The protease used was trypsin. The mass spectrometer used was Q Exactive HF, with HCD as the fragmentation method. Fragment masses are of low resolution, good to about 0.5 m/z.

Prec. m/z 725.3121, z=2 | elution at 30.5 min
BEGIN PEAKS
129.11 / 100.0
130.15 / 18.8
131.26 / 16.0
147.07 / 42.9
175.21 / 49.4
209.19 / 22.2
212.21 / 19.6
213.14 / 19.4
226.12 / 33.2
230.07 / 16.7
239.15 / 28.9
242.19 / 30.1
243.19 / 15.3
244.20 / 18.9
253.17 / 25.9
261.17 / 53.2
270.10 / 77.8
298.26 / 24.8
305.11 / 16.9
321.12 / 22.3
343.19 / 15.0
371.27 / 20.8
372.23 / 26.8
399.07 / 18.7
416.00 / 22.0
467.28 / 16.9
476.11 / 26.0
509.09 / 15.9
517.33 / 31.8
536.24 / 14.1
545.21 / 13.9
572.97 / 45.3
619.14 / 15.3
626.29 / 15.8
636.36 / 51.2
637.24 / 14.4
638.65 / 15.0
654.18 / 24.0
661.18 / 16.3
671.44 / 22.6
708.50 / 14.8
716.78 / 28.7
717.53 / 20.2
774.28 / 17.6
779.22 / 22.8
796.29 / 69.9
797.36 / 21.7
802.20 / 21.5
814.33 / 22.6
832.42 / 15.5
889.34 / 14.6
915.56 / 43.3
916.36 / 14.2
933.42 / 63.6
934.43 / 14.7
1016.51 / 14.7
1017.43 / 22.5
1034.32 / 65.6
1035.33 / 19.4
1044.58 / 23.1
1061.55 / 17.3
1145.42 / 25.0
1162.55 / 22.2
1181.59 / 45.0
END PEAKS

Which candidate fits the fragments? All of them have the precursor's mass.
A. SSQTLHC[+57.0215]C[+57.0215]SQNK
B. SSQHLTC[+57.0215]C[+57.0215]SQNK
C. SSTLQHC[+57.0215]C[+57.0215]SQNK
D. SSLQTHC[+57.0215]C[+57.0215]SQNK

Option D.

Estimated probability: 0.99
Fragment ions:
ion	m/z
y1-18	129.11
y1 or a2	147.07
b2	175.21
y2-17	244.20
y2	261.17
b3-18	270.10
y3-18	371.27
y3-17	372.23
b4	416.00
y7^2	467.28
y4	476.11
b5	517.33
y5	636.36
y5 13C	637.24
b6	654.18
y6-17	779.22
y6	796.29
b7	814.33
y7	933.42
y7 13C	934.43
y8-17	1017.43
y8	1034.32
y8 13C	1035.33
b9	1061.55
y9-17	1145.42
y9	1162.55